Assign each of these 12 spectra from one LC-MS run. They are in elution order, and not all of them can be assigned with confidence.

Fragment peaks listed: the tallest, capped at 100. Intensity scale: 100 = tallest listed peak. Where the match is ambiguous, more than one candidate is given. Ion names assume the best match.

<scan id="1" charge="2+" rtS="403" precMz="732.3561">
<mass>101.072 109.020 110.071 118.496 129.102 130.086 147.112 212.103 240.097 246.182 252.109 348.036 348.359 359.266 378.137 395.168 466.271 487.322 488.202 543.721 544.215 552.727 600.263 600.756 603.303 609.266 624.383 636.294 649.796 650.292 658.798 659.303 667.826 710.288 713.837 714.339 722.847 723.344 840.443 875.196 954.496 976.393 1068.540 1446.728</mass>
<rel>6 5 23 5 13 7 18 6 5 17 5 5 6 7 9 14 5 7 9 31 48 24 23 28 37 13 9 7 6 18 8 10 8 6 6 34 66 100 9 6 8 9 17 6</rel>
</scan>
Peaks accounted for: 147.112 y1; 246.182 y2; 359.266 y3; 487.322 y4; 624.383 y5; 840.443 y7; 954.496 y8; 1068.540 y9; 603.303 y10(2+); 667.826 y11(2+); 395.168 b3; 710.288 b6; 976.393 b8; 552.727 b9(2+); 609.266 b10(2+); 658.798 b11(2+); 129.102 y1-H2O; 130.086 y1-NH3; 659.303 y11-NH3(2+); 240.097 b2-H2O; 378.137 b3-NH3; 543.721 b9-H2O(2+); 544.215 b9-NH3(2+); 600.263 b10-H2O(2+); 600.756 b10-NH3(2+); 649.796 b11-H2O(2+); 650.292 b11-NH3(2+); 101.072 a1; 722.847 precursor-H2O(2+); 723.344 precursor-NH3(2+); 252.109 internal HN; 110.071 Imm-H
Suggested sequence: QEHNNSEHQLVK as its M+1 isotope
Estimated confidence: 99%
Close rivals: n/a
Backbone bonds with an ion: 11 of 11; From protein: DUF7725 domain-containing protein (AXG93_3986s1230, A0A176VQF2); Protein's organism: Marchantia polymorpha

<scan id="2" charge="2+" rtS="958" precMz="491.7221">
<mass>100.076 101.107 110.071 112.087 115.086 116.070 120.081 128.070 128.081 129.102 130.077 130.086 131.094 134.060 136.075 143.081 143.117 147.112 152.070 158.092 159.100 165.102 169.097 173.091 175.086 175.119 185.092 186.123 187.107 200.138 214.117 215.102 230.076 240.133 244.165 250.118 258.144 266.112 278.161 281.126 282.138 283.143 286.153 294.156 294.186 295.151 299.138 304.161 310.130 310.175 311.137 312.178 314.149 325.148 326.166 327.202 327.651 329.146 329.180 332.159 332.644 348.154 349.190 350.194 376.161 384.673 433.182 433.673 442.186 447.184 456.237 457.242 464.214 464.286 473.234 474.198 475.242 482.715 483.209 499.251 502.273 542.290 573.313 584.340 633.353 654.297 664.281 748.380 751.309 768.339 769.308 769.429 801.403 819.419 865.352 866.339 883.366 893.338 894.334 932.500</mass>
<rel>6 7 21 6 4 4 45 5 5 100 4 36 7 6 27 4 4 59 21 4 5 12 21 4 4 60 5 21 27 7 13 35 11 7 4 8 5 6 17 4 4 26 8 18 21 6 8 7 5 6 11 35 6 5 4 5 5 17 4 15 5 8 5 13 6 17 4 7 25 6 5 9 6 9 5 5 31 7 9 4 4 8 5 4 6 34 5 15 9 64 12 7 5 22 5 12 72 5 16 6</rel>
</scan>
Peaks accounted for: no ion series assigned
Suggested sequence: unassigned

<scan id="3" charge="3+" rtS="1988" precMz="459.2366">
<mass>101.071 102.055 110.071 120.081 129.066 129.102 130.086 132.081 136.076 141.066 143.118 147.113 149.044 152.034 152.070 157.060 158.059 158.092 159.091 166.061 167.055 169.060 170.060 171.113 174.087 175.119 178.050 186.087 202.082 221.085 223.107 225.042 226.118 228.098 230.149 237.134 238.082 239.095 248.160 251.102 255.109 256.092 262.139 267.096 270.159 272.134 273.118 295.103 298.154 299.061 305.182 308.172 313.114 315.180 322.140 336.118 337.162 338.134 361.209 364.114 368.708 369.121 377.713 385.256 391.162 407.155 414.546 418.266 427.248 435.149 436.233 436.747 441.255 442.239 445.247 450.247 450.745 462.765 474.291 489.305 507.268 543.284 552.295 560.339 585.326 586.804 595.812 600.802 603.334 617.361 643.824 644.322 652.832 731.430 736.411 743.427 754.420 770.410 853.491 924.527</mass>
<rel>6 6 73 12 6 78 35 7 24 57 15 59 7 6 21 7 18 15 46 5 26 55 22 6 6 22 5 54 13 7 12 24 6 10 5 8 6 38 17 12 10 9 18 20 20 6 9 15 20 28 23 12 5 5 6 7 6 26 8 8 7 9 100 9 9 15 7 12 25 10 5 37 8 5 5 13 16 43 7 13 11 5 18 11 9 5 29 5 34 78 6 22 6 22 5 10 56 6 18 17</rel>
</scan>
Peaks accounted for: no ion series assigned
Suggested sequence: unassigned

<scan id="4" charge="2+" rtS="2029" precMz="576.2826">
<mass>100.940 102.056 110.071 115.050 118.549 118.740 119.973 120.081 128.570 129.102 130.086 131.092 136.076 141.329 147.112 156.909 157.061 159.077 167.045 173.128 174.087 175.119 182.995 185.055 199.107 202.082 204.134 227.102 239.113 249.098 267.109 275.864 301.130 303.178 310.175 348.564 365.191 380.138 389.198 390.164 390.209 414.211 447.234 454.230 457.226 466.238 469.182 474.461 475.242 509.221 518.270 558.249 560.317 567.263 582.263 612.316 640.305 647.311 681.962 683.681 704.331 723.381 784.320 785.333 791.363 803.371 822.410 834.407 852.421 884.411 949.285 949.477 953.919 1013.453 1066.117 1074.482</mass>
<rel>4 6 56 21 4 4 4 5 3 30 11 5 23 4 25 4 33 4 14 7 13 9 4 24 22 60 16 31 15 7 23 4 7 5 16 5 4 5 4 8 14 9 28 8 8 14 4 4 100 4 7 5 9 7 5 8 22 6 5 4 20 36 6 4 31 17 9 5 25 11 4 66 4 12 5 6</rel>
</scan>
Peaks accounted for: 147.112 y1; 310.175 y2; 447.234 y3; 560.317 y4; 723.381 y5; 852.421 y6; 949.477 y7; 475.242 y7(2+); 202.082 b2; 704.331 b6; 129.102 y1-H2O; 130.086 y1-NH3; 834.407 y6-H2O; 466.238 y7-H2O(2+); 185.055 b2-NH3; 174.087 a2; 567.263 precursor-NH3(2+); 199.107 internal PE-CO; 227.102 internal PE; 301.130 internal HY; 390.164 internal PEY; 414.211 internal YLH; 640.305 internal PEYLH; 803.371 internal PEYLHY; 102.056 Imm-E; 110.071 Imm-H; 136.076 Imm-Y
Suggested sequence: SNPEYLHYK as its M+1 isotope
Estimated confidence: 99%
Close rivals: n/a
Backbone bonds with an ion: 7 of 8

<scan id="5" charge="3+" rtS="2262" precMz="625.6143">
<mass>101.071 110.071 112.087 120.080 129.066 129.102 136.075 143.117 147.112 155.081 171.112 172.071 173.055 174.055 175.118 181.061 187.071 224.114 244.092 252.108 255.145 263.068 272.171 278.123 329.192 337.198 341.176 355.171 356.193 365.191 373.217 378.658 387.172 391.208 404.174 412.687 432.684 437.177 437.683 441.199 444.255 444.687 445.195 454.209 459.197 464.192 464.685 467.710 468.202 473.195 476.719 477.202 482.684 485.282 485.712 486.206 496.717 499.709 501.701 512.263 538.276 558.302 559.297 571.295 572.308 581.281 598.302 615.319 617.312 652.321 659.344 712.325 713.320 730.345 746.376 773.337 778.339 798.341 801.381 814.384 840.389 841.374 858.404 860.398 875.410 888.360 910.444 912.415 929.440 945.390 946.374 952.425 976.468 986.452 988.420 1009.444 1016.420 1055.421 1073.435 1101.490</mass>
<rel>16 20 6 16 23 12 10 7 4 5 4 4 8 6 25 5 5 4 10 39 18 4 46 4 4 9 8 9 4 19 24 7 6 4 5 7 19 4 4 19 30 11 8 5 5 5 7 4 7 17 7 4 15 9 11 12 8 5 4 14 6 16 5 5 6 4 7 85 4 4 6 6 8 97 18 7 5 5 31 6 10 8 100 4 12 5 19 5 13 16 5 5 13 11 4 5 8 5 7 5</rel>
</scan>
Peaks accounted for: 175.118 y1; 272.171 y2; 373.217 y3; 444.255 y4; 558.302 y5; 615.319 y6; 730.345 y7; 801.381 y8; 858.404 y9; 929.440 y10; 986.452 y11; 1101.490 y12; 252.108 b3; 365.191 b4; 512.263 b5; 773.337 b7; 387.172 b7(2+); 888.360 b8; 444.687 b8(2+); 945.390 b9; 473.195 b9(2+); 1016.420 b10; 1073.435 b11; 255.145 y2-NH3; 356.193 y3-NH3; 713.320 y7-NH3; 840.389 y9-H2O; 841.374 y9-NH3; 912.415 y10-NH3; 378.658 b7-NH3(2+); 464.192 b9-H2O(2+); 464.685 b9-NH3(2+); 952.425 b10-CH4SO; 499.709 b10-H2O(2+); 1009.444 b11-CH4SO; 224.114 a3; 337.198 a4; 101.071 internal GA-CO; 129.066 internal GA; 172.071 internal GN; 173.055 internal DG; 187.071 internal AD; 244.092 internal DGA; 263.068 internal M[Oxidation]D; 110.071 Imm-H; 112.087 Imm-R-NH3; 120.080 Imm-F
Suggested sequence: GGHIFNM[Oxidation]DGAGADGNATPR as its M+1 isotope
Estimated confidence: 99%
Close rivals: n/a
Backbone bonds with an ion: 15 of 18

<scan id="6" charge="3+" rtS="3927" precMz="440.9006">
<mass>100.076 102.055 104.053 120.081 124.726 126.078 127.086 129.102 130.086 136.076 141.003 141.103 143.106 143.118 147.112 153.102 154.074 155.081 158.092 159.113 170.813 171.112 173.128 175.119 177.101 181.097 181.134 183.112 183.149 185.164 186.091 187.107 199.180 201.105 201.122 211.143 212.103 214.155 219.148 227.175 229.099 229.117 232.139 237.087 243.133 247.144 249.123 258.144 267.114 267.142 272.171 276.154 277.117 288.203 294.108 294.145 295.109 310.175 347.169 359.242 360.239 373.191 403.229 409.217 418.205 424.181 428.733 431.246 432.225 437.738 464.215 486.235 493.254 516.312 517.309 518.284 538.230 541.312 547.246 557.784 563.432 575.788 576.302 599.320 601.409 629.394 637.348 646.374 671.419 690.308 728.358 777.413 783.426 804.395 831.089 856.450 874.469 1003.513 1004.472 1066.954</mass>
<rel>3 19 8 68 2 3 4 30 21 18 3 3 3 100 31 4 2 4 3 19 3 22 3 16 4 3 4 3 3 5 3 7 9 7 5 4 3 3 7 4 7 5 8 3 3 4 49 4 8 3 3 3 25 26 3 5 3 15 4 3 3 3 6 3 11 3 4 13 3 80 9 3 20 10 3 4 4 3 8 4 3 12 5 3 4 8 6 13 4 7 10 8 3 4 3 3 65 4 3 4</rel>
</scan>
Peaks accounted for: 147.112 y1; 276.154 y2; 518.284 y4; 646.374 y5; 777.413 y6; 874.469 y7; 437.738 y7(2+); 1003.513 y8; 575.788 y9(2+); 171.112 b2; 129.102 y1-H2O; 130.086 y1-NH3; 258.144 y2-H2O; 856.450 y7-H2O; 428.733 y7-H2O(2+); 493.254 y8-H2O(2+); 153.102 b2-H2O; 143.118 a2; 201.105 internal PM-CO; 219.148 internal VF-CO; 229.099 internal PM; 243.133 internal EL; 247.144 internal VF; 249.123 internal FE-CO; 277.117 internal FE; 486.235 internal EPMK; 599.320 internal PMKEL; 728.358 internal PMKELE; 102.055 Imm-E; 104.053 Imm-M; 120.081 Imm-F
Suggested sequence: AVFEPMKELEK
Estimated confidence: 99%
Close rivals: n/a
Mass error: +0.3 ppm; Backbone bonds with an ion: 8 of 10

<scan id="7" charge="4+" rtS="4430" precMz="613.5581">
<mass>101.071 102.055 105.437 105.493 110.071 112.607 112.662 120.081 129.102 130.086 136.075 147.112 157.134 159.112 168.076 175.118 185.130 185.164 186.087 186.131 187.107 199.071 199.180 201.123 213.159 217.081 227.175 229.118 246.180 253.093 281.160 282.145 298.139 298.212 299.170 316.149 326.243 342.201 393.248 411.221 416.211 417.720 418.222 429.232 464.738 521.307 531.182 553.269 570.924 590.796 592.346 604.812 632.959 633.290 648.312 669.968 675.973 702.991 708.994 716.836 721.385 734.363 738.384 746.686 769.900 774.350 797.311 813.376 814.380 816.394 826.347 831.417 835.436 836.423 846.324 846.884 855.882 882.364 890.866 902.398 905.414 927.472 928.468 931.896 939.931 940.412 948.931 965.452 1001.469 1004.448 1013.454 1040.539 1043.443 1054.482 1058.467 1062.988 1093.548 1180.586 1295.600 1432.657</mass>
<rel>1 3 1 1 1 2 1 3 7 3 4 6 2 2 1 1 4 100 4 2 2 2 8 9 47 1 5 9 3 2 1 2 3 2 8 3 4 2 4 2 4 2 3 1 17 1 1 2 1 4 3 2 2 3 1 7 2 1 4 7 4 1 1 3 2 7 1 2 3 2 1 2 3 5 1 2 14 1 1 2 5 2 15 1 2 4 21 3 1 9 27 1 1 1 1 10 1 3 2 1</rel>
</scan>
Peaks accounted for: 147.112 y1; 246.180 y2; 393.248 y3; 521.307 y4; 592.346 y5; 721.385 y6; 965.452 y8; 1093.548 y9; 1180.586 y10; 590.796 y10(2+); 1295.600 y11; 648.312 y11(2+); 1432.657 y12; 716.836 y12(2+); 774.350 y13(2+); 855.882 y14(2+); 570.924 y14(3+); 905.414 y15(2+); 948.931 y16(2+); 632.959 y16(3+); 1013.454 y17(2+); 675.973 y17(3+); 1062.988 y18(2+); 708.994 y18(3+); 746.686 y19(3+); 213.159 b2; 326.243 b3; 129.102 y1-H2O; 130.086 y1-NH3; 846.884 y14-H2O(2+); 939.931 y16-H2O(2+); 940.412 y16-NH3(2+); 1004.448 y17-H2O(2+); 1054.482 y18-NH3(2+); 185.164 a2; 159.112 internal SV-CO; 187.107 internal SV; 199.071 internal ES-H2O; 199.180 internal II-CO; 201.123 internal VE-CO; 217.081 internal ES; 227.175 internal II; 229.118 internal VE; 253.093 internal DH; 298.139 internal VES-H2O; 316.149 internal VES; 342.201 internal IVE; 429.232 internal IVES; 531.182 internal YDHD; 101.071 Imm-Q; 102.055 Imm-E; 110.071 Imm-H; 120.081 Imm-F; 136.075 Imm-Y; 633.290 y16(3+) iso1
Suggested sequence: VIIVESVYDHDSKEDEAQFVK as its M+1 isotope
Estimated confidence: 99%
Close rivals: n/a
Backbone bonds with an ion: 18 of 20

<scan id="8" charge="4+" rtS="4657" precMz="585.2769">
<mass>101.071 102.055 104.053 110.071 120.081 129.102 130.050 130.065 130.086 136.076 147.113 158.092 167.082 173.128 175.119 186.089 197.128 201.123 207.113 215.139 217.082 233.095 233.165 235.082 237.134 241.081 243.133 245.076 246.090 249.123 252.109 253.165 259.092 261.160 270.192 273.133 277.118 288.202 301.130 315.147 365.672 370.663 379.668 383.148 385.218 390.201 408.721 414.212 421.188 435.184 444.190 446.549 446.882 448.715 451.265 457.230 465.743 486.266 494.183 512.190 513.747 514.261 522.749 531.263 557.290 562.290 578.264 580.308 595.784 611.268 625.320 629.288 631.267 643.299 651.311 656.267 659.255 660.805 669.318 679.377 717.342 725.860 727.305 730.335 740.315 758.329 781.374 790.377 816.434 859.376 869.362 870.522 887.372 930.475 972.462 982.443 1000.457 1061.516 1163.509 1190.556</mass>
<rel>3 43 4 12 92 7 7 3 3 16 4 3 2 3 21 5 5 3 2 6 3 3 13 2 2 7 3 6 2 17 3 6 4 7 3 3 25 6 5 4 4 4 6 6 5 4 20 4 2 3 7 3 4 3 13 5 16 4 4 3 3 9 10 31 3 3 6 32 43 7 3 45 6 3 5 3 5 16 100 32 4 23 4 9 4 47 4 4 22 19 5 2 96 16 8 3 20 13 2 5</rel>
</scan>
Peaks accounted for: 175.119 y1; 288.202 y2; 451.265 y3; 580.308 y4; 679.377 y5; 816.434 y6; 408.721 y6(2+); 930.475 y7; 465.743 y7(2+); 1061.516 y8; 531.263 y8(2+); 1190.556 y9; 595.784 y9(2+); 669.318 y10(2+); 446.549 y10(3+); 725.860 y11(2+); 790.377 y12(2+); 270.192 b2; 385.218 b3; 514.261 b4; 629.288 b5; 315.147 b5(2+); 758.329 b6; 379.668 b6(2+); 887.372 b7; 444.190 b7(2+); 1000.457 b8; 158.092 y1-NH3; 457.230 y7-NH3(2+); 522.749 y8-NH3(2+); 660.805 y10-NH3(2+); 717.342 y11-NH3(2+); 781.374 y12-H2O(2+); 253.165 b2-NH3; 249.123 b4-NH3(2+); 740.315 b6-H2O; 370.663 b6-H2O(2+); 869.362 b7-H2O; 435.184 b7-H2O(2+); 982.443 b8-H2O; 486.266 a4; 730.335 a6; 859.376 a7; 972.462 a8; 215.139 internal EL-CO; 217.082 internal DE-CO; 233.165 internal LF-CO; 237.134 internal HV; 241.081 internal EE-H2O; 243.133 internal EL; 245.076 internal DE; 246.090 internal MN; 252.109 internal NH; 259.092 internal EE; 261.160 internal LF; 277.118 internal FE; 383.148 internal MNH; 390.201 internal ELF; 512.190 internal EMNH; 102.055 Imm-E; 104.053 Imm-M; 110.071 Imm-H; 120.081 Imm-F; 136.076 Imm-Y; 446.882 y10(3+) iso1
Suggested sequence: LRDEDEELFEMNHVEYIR as its M+1 isotope
Estimated confidence: 99%
Close rivals: n/a
Backbone bonds with an ion: 16 of 17

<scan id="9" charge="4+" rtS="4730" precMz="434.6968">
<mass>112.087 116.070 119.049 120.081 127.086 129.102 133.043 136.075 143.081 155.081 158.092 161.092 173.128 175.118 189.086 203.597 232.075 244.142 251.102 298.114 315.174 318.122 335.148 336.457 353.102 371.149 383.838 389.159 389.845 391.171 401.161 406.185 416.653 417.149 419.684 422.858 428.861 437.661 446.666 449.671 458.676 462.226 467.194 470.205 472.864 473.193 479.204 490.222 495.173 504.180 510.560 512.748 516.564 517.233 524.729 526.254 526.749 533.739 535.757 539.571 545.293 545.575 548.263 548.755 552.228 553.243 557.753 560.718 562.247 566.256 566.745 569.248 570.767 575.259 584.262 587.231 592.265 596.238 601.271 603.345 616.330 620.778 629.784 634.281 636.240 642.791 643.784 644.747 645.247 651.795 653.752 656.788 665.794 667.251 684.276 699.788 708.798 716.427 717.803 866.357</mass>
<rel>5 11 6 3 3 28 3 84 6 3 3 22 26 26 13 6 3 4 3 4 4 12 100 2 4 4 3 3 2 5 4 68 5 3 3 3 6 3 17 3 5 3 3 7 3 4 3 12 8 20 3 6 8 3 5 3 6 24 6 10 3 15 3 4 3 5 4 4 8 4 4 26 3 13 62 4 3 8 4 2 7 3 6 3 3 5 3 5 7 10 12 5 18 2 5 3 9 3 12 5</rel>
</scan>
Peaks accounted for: 175.118 y1; 335.148 y2; 406.185 y3; 203.597 y3(2+); 569.248 y4; 684.276 y5; 504.180 y8(2+); 560.718 y9(2+); 596.238 y10(2+); 653.752 y11(2+); 717.803 y12(2+); 516.564 y13(3+); 545.575 y14(3+); 189.086 b2; 545.293 b5; 616.330 b6; 470.205 b9(2+); 526.749 b10(2+); 584.262 b11(2+); 665.794 b12(2+); 158.092 y1-NH3; 318.122 y2-NH3; 389.159 y3-NH3; 667.251 y5-NH3; 495.173 y8-H2O(2+); 587.231 y10-H2O(2+); 644.747 y11-H2O(2+); 645.247 y11-NH3(2+); 708.798 y12-H2O(2+); 575.259 b11-H2O(2+); 656.788 b12-H2O(2+); 161.092 a2; 232.075 internal AC[Carbamidomethyl]; 112.087 Imm-R-NH3; 133.043 Imm-C(cam); 136.075 Imm-Y
Suggested sequence: TSIKDALDGLDYAC[Carbamidomethyl]R, carrying a calcium ion in place of two protons (+37.947 Da) at an undetermined site
Estimated confidence: 90%
Close rivals: n/a
From protein: Uncharacterized protein (AXG93_2294s1090, A0A176WFB3); Protein's organism: Marchantia polymorpha

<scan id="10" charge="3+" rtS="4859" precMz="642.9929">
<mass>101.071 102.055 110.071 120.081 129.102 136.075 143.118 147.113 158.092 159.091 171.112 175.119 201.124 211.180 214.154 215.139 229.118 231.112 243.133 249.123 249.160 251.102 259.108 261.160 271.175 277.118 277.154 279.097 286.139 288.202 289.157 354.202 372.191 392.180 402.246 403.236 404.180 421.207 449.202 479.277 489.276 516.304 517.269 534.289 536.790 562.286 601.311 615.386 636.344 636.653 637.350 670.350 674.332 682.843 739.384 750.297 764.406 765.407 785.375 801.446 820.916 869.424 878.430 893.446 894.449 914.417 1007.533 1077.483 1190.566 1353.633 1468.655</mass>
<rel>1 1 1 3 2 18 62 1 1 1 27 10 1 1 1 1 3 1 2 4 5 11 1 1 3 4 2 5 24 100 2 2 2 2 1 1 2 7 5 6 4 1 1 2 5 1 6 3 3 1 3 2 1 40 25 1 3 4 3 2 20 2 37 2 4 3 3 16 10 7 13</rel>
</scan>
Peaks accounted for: 175.119 y1; 288.202 y2; 615.386 y5; 801.446 y7; 479.277 y8(2+); 536.790 y9(2+); 601.311 y10(2+); 682.843 y11(2+); 739.384 y12(2+); 820.916 y13(2+); 878.430 y14(2+); 171.112 b2; 286.139 b3; 449.202 b4; 562.286 b5; 158.092 y1-NH3; 271.175 y2-NH3; 674.332 y11-NH3(2+); 869.424 y14-H2O(2+); 143.118 a2; 421.207 a4; 534.289 a5; 636.653 precursor-H2O(3+); 201.124 internal LD-CO; 229.118 internal LD; 249.160 internal YI-CO; 251.102 internal DY-CO; 277.154 internal YI; 279.097 internal DY; 392.180 internal LDY; 102.055 Imm-E; 136.075 Imm-Y
Suggested sequence: GLDYIYEDRGEVLDIR as its M+1 isotope
Estimated confidence: 99%
Close rivals: n/a
Backbone bonds with an ion: 11 of 15; From protein: NAD(P)H-quinone oxidoreductase subunit O, chloroplastic (Mp_4g21490, A0AAF6BCB4); Protein's organism: Marchantia polymorpha

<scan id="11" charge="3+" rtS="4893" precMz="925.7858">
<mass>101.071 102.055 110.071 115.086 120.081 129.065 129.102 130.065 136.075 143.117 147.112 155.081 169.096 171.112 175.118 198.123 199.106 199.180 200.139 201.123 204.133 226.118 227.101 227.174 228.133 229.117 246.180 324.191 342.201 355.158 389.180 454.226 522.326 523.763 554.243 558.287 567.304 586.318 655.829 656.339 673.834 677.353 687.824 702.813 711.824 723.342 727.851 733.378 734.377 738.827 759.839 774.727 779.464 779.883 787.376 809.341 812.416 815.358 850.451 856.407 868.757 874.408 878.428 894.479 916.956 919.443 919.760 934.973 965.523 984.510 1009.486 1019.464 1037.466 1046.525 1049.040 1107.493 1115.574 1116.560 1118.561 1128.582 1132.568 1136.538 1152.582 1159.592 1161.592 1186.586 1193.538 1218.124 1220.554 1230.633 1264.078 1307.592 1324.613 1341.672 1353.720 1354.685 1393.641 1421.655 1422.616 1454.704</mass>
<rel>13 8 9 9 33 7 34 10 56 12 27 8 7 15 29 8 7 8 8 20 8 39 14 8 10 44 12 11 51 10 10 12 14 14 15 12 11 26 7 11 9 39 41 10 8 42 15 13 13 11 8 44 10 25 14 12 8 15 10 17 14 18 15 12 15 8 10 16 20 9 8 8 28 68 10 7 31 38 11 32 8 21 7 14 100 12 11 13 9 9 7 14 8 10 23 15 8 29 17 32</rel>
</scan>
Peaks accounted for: 147.112 y1; 246.180 y2; 522.326 y4; 779.464 y7; 894.479 y8; 965.523 y9; 1128.582 y10; 1353.720 y12; 677.353 y12(2+); 734.377 y13(2+); 787.376 b6; 874.408 b7; 1037.466 b8; 1136.538 b9; 1193.538 b10; 1307.592 b11; 1421.655 b12; 759.839 b13(2+); 129.102 y1-H2O; 1186.586 y21-H2O(2+); 856.407 b7-H2O; 1019.464 b8-H2O; 702.813 b12-NH3(2+); 815.358 b14-NH3(2+); 1393.641 a12; 919.443 precursor-H2O(3+); 919.760 precursor-NH3(3+); 389.180 internal PQY; 101.071 Imm-Q; 102.055 Imm-E; 136.075 Imm-Y
Suggested sequence: RLDEC[Carbamidomethyl]LSYVGNNPQYADSAVYLVK as its M+1 isotope
Estimated confidence: 85%
Close rivals: RLDEC[Carbamidomethyl]LSYVGNN[Deamidated]PQYADSAVYLVK (confidence 10%)
Backbone bonds with an ion: 15 of 23; From protein: Conserved oligomeric Golgi complex subunit 3 (AXG93_4022s1100, A0A176VZ63); Protein's organism: Marchantia polymorpha

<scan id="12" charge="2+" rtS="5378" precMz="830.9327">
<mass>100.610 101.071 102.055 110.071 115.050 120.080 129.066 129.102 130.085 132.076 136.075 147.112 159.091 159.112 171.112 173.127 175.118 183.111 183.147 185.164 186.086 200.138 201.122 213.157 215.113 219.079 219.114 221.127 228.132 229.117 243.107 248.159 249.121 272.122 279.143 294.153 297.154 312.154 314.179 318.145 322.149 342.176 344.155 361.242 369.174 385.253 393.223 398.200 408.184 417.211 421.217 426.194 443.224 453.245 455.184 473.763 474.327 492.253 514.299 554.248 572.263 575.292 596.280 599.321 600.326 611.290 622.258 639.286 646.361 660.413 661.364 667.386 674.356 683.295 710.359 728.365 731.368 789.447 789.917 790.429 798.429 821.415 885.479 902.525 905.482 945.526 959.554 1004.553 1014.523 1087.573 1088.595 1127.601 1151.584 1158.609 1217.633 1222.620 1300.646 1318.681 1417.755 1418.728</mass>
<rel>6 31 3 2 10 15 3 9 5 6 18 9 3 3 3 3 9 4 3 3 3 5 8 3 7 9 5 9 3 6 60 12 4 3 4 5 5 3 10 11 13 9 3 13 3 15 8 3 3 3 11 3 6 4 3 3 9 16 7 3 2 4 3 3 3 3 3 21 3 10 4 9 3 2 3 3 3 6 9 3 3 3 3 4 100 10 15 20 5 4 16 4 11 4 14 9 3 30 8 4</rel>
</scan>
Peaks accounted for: 147.112 y1; 248.159 y2; 361.242 y3; 474.327 y4; 660.413 y5; 789.447 y6; 902.525 y7; 959.554 y8; 1088.595 y9; 1217.633 y10; 1318.681 y11; 1417.755 y12; 115.050 b2; 243.107 b3; 342.176 b4; 443.224 b5; 572.263 b6; 129.102 y1-H2O; 130.085 y1-NH3; 426.194 b5-NH3; 554.248 b6-H2O; 683.295 b7-H2O; 215.113 a3; 314.179 a4; 821.415 precursor-H2O(2+); 514.299 internal WLLT; 101.071 Imm-Q; 102.055 Imm-E; 159.091 Imm-W
Suggested sequence: GGQVTEEGLEWLLTK as its M+1 isotope
Estimated confidence: 99%
Close rivals: n/a
Backbone bonds with an ion: 13 of 14

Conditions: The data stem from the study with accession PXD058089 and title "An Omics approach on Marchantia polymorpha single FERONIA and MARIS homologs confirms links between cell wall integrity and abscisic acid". Organism of origin: Marchantia polymorpha. Recorded for this sample: run type: fraction series; material: thallus with rhizoids; pooled conditions: Tak-1, Tak-2, Mpfer-1, Mpmri-1; extract: strong cation exchange fractionation; fraction: SCX fraction 8. The protease here was trypsin. For these measurements the instrument was Q Exactive Plus and fragmentation was done by HCD.